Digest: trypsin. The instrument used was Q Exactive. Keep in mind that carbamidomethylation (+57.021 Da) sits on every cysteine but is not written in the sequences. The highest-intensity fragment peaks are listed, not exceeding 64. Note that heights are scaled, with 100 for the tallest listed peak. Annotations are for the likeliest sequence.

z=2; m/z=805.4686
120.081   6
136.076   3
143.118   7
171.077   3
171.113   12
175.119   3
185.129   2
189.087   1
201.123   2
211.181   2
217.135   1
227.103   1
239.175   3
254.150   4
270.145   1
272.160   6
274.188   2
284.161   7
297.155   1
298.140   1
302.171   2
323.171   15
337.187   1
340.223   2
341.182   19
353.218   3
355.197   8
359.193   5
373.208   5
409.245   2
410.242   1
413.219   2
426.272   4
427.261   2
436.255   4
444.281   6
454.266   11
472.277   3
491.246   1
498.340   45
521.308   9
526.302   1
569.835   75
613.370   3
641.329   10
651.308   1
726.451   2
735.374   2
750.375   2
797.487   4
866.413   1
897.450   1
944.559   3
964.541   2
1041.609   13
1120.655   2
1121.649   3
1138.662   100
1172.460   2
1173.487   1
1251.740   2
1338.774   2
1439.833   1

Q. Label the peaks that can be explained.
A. y1 +R = 175.119, y4 +PII = 498.340, y5 +D = 613.370, y6 +L = 726.451, y7 +A = 797.487, y8 +F = 944.559, y9 +P = 1041.609, y9++ = 521.308, y10 +P = 1138.662, y10++ = 569.835, y11 +L = 1251.740, y12 +S = 1338.774, y13 +T = 1439.833, b2 +AV = 171.113, b3 +T = 272.160, b4 +S = 359.193, b5 +L = 472.277, y10-H2O = 1120.655, b3-H2O = 254.150, b4-H2O = 341.182, b5-H2O = 454.266, a2 = 143.118, a5 = 444.281, int TS-H2O = 171.077, int AL = 185.129, int TS = 189.087, int VT = 201.123, int TSL-H2O = 284.161, int TSL = 302.171, int PPFA = 413.219, int PPFAL = 526.302, int PPFALD = 641.329, imm F = 120.081, y10-H2O M+1 = 1121.649

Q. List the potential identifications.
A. AVTSLPPFALDPIIR, probability 0.99